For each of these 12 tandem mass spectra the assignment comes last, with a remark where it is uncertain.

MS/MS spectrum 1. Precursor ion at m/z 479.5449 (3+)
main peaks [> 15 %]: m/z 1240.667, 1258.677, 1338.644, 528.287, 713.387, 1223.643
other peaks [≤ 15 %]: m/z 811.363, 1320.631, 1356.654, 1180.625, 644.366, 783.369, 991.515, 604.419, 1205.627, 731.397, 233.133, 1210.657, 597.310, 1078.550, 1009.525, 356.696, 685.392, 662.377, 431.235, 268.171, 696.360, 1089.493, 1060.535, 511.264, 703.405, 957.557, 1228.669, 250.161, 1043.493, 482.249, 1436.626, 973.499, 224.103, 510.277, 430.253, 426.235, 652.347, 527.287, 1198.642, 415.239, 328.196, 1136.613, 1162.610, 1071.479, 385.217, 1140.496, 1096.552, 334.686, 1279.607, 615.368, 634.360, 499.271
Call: SR(+6.02)YS(+79.97)R(+6.02)S(+79.97)PYSR(+6.02), fair; else S(+79.97)R(+6.02)YSR(+6.02)S(+79.97)PYSR(+6.02), speculative
Measured neutral mass: 1435.613 Da
Ions assigned (top candidate):
| m/z | ion |
|---|---|
| 233.133 | b_2-NH3 |
| 250.161 | b_2 |
| 268.171 | y_2 |
| 431.235 | y_3 |
| 482.249 | b_4-H3PO4 |
| 510.277 | y_4-H2O |
| 511.264 | y_4-NH3 |
| 528.287 | y_4 |
| 597.310 | y_5-H3PO4 |
| 644.366 | b_5-H3PO4 |
| 811.363 | b_6-H3PO4 |
| 1071.479 | b_8-H3PO4 |
| 1089.493 | y_8-H3PO4 |
| 1436.626 | prec |

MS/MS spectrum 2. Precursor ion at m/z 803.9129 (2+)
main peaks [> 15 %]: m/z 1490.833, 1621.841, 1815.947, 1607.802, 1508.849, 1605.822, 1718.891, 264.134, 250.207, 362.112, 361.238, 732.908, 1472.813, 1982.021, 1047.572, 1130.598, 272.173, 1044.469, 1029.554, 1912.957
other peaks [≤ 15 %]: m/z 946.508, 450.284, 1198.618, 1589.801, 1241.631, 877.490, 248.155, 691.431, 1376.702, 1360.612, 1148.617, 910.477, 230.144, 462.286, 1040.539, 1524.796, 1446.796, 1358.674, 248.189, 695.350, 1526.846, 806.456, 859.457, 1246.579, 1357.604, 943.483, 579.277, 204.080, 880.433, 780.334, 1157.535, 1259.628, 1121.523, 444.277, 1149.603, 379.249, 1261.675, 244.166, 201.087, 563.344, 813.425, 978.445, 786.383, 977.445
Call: K(+4.03)DITTS(+79.97)ADQIAEVK(+4.03), good
Calculated monoisotopic mass: 1605.8102 Da
Bond coverage: 11 of 13
Measured neutral mass: 1605.811 Da
Order not shown by the fragments: K1-D2, V13-K14
Ions assigned:
| m/z | ion |
|---|---|
| 230.144 | b_2-H2O |
| 248.155 | b_2 |
| 250.207 | y_2 |
| 361.238 | b_3 |
| 379.249 | y_3 |
| 444.277 | b_4-H2O |
| 450.284 | y_4 |
| 462.286 | b_4 |
| 563.344 | b_5 |
| 579.277 | b_10 2+ |
| 691.431 | y_6 |
| 806.456 | y_7 |
| 877.490 | y_8 |
| 946.508 | y_9-H3PO4 |
| 1044.469 | b_9 |
| 1047.572 | y_10-H3PO4 |
| 1130.598 | b_11-H3PO4 |
| 1148.617 | y_11-H3PO4 |
| 1157.535 | b_10 |
| 1246.579 | y_11 |
| 1259.628 | b_12-H3PO4 |
| 1261.675 | y_12-H3PO4 |
| 1357.604 | b_12 |
| 1376.702 | y_13-H3PO4 |

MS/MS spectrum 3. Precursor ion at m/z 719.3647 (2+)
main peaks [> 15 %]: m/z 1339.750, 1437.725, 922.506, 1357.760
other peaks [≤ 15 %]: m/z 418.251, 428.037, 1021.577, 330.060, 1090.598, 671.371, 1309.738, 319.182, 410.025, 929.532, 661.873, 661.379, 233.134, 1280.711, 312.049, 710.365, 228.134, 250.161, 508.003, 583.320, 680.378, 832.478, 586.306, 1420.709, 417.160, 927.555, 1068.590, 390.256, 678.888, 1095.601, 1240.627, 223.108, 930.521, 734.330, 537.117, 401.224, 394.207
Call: SR(+6.02)S(+79.97)VPSSLQASAR(+6.02), good
Calculated monoisotopic mass: 1436.7176 Da
Bond coverage: 3 of 12
Measured neutral mass: 1436.715 Da
Order not shown by the fragments: S1-R2, P5-R13
Ions assigned:
| m/z | ion |
|---|---|
| 233.134 | b_2-NH3 |
| 250.161 | b_2 |
| 319.182 | b_3-H3PO4 |
| 417.160 | b_3 |
| 418.251 | b_4-H3PO4 |
| 710.365 | prec-H2O 2+ |
| 922.506 | y_9 |
| 930.521 | b_9-H3PO4 |
| 1021.577 | y_10 |
| 1090.598 | y_11-H3PO4 |
| 1437.725 | prec |

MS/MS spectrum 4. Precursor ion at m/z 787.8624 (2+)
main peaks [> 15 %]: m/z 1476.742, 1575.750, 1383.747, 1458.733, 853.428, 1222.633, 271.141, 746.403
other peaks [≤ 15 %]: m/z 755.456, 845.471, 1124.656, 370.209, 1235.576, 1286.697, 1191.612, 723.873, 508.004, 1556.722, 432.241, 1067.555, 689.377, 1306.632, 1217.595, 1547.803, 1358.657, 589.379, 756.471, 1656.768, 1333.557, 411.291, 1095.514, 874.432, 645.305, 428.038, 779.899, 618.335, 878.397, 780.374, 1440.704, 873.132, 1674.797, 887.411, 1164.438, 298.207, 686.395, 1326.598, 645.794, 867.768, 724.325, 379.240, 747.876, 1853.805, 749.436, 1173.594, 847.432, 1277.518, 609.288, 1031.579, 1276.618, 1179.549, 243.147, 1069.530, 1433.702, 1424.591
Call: AVDS(+79.97)SSMR(+6.02)EDLFK(+4.03), speculative; else AVDSSS(+79.97)MR(+6.02)EDLFK(+4.03), speculative; else AVDSS(+79.97)SMR(+6.02)EDLFK(+4.03), speculative
Measured neutral mass: 1573.710 Da
Ions assigned (top candidate):
| m/z | ion |
|---|---|
| 298.207 | y_2 |
| 411.291 | y_3 |
| 1164.438 | b_10 |
| 1179.549 | b_11-H3PO4 |
| 1191.612 | y_10-H3PO4 |
| 1277.518 | b_11 |
| 1306.632 | y_11-H3PO4 |
| 1424.591 | b_12 |

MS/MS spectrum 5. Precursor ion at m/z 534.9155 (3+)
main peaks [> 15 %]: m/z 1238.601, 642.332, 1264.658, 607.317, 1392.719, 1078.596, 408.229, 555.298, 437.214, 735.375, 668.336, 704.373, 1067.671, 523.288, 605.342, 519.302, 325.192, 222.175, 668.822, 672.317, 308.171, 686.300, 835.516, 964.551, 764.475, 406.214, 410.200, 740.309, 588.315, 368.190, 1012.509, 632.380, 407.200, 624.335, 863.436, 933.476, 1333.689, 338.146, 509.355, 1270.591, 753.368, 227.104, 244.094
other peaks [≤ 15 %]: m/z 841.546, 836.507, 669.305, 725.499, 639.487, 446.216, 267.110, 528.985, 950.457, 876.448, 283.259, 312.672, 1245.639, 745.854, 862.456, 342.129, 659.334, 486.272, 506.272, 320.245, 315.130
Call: SLR(+6.02)EDQQSFT(+79.97)GSR(+6.02), good; else SLR(+6.02)EDQQSFTGS(+79.97)R(+6.02), speculative
Calculated monoisotopic mass: 1601.7238 Da
Bond coverage: 5 of 12
Measured neutral mass: 1601.725 Da
Order not shown by the fragments: S1-D5, F9-T10, G11-R13
Ions assigned (top candidate):
| m/z | ion |
|---|---|
| 308.171 | y_3-NH3 |
| 325.192 | y_3 |
| 368.190 | b_6 2+ |
| 407.200 | int(R(+6.02)ED) |
| 408.229 | y_4-H3PO4 |
| 555.298 | y_5-H3PO4 |
| 607.317 | b_5 |
| 642.332 | y_6-H3PO4 |
| 735.375 | b_6 |
| 740.309 | y_6 |
| 863.436 | b_7 |
| 950.457 | b_8 |

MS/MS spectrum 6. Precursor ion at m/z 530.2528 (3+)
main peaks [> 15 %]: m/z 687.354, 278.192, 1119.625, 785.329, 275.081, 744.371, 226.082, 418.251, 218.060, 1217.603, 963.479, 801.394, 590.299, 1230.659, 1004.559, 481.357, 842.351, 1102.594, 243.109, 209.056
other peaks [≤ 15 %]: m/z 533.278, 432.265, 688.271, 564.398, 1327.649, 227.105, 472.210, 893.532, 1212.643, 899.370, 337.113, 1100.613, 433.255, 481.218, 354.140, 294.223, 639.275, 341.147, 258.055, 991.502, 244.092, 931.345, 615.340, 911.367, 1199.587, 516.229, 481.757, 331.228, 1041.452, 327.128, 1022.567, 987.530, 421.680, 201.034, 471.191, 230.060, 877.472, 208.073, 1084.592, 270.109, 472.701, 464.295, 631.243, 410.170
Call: ENQPENSQT(+79.97)PTK(+4.03)K(+4.03), good
Calculated monoisotopic mass: 1587.7381 Da
Bond coverage: 4 of 12
Measured neutral mass: 1587.737 Da
Order not shown by the fragments: E1-N2, P4-E5, N6-T9, P10-K13
Ions assigned:
| m/z | ion |
|---|---|
| 226.082 | b_2-H2O |
| 244.092 | b_2 |
| 331.228 | int(PTK(+4.03)) |
| 341.147 | int(PEN) |
| 354.140 | b_3-H2O |
| 481.357 | y_4 |
| 564.398 | y_5-H3PO4 |
| 893.532 | y_8-H3PO4 |
| 991.502 | y_8 |
| 1022.567 | y_9-H3PO4 |
| 1119.625 | y_10-H3PO4 |
| 1199.587 | y_10-H2O |
| 1217.603 | y_10 |
| 1327.649 | y_11-H2O |

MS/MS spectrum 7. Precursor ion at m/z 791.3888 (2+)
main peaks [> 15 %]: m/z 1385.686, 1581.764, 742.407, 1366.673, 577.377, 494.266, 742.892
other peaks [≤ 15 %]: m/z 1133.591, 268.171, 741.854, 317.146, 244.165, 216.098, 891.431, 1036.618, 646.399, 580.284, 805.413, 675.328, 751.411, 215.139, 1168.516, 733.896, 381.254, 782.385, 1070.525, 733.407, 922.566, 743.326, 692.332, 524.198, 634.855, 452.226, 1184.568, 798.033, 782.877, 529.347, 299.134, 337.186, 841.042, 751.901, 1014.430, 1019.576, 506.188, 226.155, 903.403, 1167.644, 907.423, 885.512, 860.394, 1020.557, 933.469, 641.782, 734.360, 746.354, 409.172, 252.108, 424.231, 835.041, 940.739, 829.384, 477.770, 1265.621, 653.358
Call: TNTMNGSK(+4.03)S(+79.97)PVISR(+6.02), good
Calculated monoisotopic mass: 1580.7627 Da
Bond coverage: 6 of 13
Measured neutral mass: 1580.763 Da
Order not shown by the fragments: T1-N2, M4-N5, G6-S9, P10-V11, S13-R14
Ions assigned:
| m/z | ion |
|---|---|
| 216.098 | b_2 |
| 268.171 | y_2 |
| 299.134 | b_3-H2O |
| 317.146 | b_3 |
| 381.254 | y_3 |
| 577.377 | y_5 |
| 634.855 | y_12-H3PO4 2+ |
| 646.399 | y_6-H3PO4 |
| 675.328 | y_12-NH3 2+ |
| 742.407 | prec-H3PO4 2+ |
| 782.385 | prec-H2O 2+ |
| 782.877 | prec-NH3 2+ |
| 907.423 | b_9-H3PO4 |
| 922.566 | y_9-H3PO4 |
| 1020.557 | y_9 |
| 1036.618 | y_10-H3PO4 |
| 1167.644 | y_11-H3PO4 |
| 1265.621 | y_11 |
| 1366.673 | y_12 |
| 1581.764 | prec |

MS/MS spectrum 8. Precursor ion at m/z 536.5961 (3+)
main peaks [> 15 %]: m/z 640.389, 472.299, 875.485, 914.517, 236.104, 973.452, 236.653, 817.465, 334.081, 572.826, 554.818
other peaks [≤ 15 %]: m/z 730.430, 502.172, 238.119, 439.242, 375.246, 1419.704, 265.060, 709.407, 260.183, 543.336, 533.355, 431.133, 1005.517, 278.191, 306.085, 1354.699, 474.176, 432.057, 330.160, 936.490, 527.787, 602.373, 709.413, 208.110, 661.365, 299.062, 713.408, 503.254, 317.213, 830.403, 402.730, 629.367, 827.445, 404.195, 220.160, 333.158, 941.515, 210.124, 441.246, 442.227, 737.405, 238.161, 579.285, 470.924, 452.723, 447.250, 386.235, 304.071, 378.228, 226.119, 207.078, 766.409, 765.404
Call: TSPSK(+4.03)S(+79.97)PFLHSGM(+15.99)K(+4.03), tentative
Measured neutral mass: 1606.766 Da
Ions assigned:
| m/z | ion |
|---|---|
| 378.228 | y_4-CH4SO |
| 442.227 | y_4 |
| 503.254 | y_9-H3PO4 2+ |
| 579.285 | y_5 |
| 661.365 | y_12-H3PO4 2+ |
| 936.490 | y_8 |
| 1005.517 | y_9-H3PO4 |
| 1419.704 | y_12 |

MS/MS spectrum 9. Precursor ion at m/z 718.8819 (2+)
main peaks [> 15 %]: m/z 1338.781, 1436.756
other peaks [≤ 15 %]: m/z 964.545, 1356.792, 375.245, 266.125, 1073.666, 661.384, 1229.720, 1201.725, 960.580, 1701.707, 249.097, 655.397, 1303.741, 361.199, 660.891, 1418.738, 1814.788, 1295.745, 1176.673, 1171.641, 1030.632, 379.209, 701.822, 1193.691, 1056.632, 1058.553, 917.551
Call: HQLGPSLR(+6.02)S(+79.97)PPR(+6.02), good; else HQLGPS(+79.97)LR(+6.02)SPPR(+6.02), speculative
Calculated monoisotopic mass: 1435.7488 Da
Bond coverage: 3 of 11
Measured neutral mass: 1435.749 Da
Order not shown by the fragments: H1-Q2, G4-S9, P10-R12
Ions assigned (top candidate):
| m/z | ion |
|---|---|
| 249.097 | b_2-NH3 |
| 266.125 | b_2 |
| 361.199 | b_3-H2O |
| 375.245 | y_3 |
| 379.209 | b_3 |
| 960.580 | y_9-H3PO4 |
| 964.545 | b_9-H3PO4 |
| 1058.553 | y_9 |
| 1073.666 | y_10-H3PO4 |
| 1171.641 | y_10 |
| 1201.725 | y_11-H3PO4 |
| 1436.756 | prec |

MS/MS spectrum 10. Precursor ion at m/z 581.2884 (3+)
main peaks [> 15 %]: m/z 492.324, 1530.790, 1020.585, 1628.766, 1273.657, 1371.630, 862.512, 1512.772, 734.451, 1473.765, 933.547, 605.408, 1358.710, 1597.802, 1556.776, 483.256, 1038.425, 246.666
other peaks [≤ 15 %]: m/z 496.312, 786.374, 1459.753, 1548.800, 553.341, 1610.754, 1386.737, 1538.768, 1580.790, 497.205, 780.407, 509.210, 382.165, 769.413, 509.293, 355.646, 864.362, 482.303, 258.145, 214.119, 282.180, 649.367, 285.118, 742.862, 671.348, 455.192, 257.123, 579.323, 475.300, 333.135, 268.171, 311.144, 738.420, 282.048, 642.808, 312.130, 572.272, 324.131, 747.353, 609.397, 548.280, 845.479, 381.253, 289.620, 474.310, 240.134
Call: LGSLSAR(+6.02)S(+79.97)DSEATISR(+6.02), good; else LGSLSAR(+6.02)SDS(+79.97)EATISR(+6.02), speculative; else LGSLS(+79.97)AR(+6.02)SDSEATISR(+6.02), speculative
Calculated monoisotopic mass: 1740.8446 Da
Bond coverage: 10 of 15
Measured neutral mass: 1740.843 Da
Order not shown by the fragments: A6-D9, S10-E11, S15-R16
Ions assigned (top candidate):
| m/z | ion |
|---|---|
| 240.134 | b_3-H2O |
| 258.145 | b_3 |
| 268.171 | y_2 |
| 381.253 | y_3 |
| 482.303 | y_4 |
| 553.341 | y_5 |
| 642.808 | y_11 2+ |
| 742.862 | y_13 2+ |
| 769.413 | y_7 |
| 786.374 | y_14 2+ |
| 1273.657 | y_12-H3PO4 |
| 1371.630 | y_12 |
| 1386.737 | y_13-H3PO4 |
| 1473.765 | y_14-H3PO4 |
| 1530.790 | y_15-H3PO4 |
| 1610.754 | y_15-H2O |
| 1628.766 | y_15 |

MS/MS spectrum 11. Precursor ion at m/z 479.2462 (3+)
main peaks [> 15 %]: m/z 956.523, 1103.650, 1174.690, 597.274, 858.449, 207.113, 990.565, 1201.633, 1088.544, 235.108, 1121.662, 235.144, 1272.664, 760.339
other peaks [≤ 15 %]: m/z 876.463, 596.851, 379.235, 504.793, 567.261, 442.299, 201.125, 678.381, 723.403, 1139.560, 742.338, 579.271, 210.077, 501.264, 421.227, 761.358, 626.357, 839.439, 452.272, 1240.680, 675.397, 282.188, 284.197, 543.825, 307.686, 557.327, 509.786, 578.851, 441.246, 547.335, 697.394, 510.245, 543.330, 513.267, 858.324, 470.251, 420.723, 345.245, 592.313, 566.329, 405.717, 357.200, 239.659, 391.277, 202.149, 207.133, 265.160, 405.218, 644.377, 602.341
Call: YALSGHR(+6.02)S(+79.97)PVTR(+6.02), firm
Calculated monoisotopic mass: 1434.7172 Da
Bond coverage: 6 of 11
Measured neutral mass: 1434.717 Da
Order not shown by the fragments: G5-S8, P9-V10, T11-R12
Ions assigned:
| m/z | ion |
|---|---|
| 201.125 | int(LS) |
| 207.113 | a_2 |
| 235.108 | b_2 |
| 239.659 | y_4 2+ |
| 265.160 | y_2-NH3 |
| 282.188 | y_2 |
| 452.272 | y_8-H3PO4 2+ |
| 501.264 | y_8 2+ |
| 547.335 | y_5-H3PO4 |
| 592.313 | y_10-H2O 2+ |
| 990.565 | y_9-H3PO4 |
| 1088.544 | y_9 |
| 1103.650 | y_10-H3PO4 |
| 1174.690 | y_11-H3PO4 |
| 1201.633 | y_10 |
| 1272.664 | y_11 |

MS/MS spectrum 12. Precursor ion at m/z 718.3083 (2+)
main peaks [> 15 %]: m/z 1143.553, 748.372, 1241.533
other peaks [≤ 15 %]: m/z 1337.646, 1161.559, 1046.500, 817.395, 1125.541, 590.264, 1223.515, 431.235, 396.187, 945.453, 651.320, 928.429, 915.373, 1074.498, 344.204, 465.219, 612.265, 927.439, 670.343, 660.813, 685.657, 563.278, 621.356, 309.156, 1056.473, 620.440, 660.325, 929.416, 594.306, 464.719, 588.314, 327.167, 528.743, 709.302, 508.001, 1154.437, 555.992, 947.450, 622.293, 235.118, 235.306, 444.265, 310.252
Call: GHPTQS(+79.97)PGYSYR(+6.02), firm
Calculated monoisotopic mass: 1434.6025 Da
Bond coverage: 7 of 11
Measured neutral mass: 1434.602 Da
Order not shown by the fragments: G1-H2, P3-Q5, Y11-R12
Ions assigned:
| m/z | ion |
|---|---|
| 235.118 | int(HP) |
| 309.156 | int(PTQ-H2O) |
| 327.167 | int(PTQ) |
| 344.204 | y_2 |
| 431.235 | y_3 |
| 590.264 | b_6-H3PO4 |
| 594.306 | y_4 |
| 612.265 | y_10-H2O 2+ |
| 651.320 | y_5 |
| 709.302 | prec-H2O 2+ |
| 748.372 | y_6 |
| 817.395 | y_7-H3PO4 |
| 915.373 | y_7 |
| 945.453 | y_8-H3PO4 |
| 1046.500 | y_9-H3PO4 |
| 1143.553 | y_10-H3PO4 |
| 1223.515 | y_10-H2O |
| 1241.533 | y_10 |

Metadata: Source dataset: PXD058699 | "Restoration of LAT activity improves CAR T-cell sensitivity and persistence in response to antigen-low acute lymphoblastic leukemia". The biological source of the sample is Homo sapiens. The digesting enzyme was trypsin. Instrument = Q Exactive HF-X. The software merged each recognised isotope cluster into one peak at charge 1.